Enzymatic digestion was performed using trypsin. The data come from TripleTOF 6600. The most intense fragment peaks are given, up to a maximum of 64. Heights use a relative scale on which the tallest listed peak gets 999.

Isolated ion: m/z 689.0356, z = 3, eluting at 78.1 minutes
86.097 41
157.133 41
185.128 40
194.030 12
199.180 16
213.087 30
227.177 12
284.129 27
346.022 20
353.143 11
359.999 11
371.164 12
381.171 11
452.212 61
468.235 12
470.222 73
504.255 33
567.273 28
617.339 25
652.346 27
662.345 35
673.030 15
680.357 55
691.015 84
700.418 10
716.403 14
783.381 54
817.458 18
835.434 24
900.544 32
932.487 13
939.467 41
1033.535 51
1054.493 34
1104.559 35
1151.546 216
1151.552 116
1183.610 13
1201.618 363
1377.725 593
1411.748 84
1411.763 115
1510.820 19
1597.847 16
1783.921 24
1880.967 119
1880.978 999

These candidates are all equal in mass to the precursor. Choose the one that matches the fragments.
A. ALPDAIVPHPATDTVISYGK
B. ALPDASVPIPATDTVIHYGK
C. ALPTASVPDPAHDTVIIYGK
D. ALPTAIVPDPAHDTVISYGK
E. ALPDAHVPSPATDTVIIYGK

Pick B, ALPDASVPIPATDTVIHYGK. How many b and y ions does each candidate match? 4 for A, 14 for B, 3 for C, 3 for D and 4 for E.

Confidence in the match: confident, 99%
Annotation: imm(L/I) 86.097, a2+ 157.133, b2+ 185.128, PD internal 213.087, PDASV internal 470.222, y4+ 504.255, PDASVP internal 567.273, y5+ 617.339, y6+ 716.403, y7+ 817.458, y8+ 932.487, y9+ 1033.535, y10+ 1104.559, y11-H2O+ 1183.610, y11+ 1201.618, y13+ 1411.763, y14+ 1510.820, y15+ 1597.847, y17+ 1783.921, y18+ 1880.978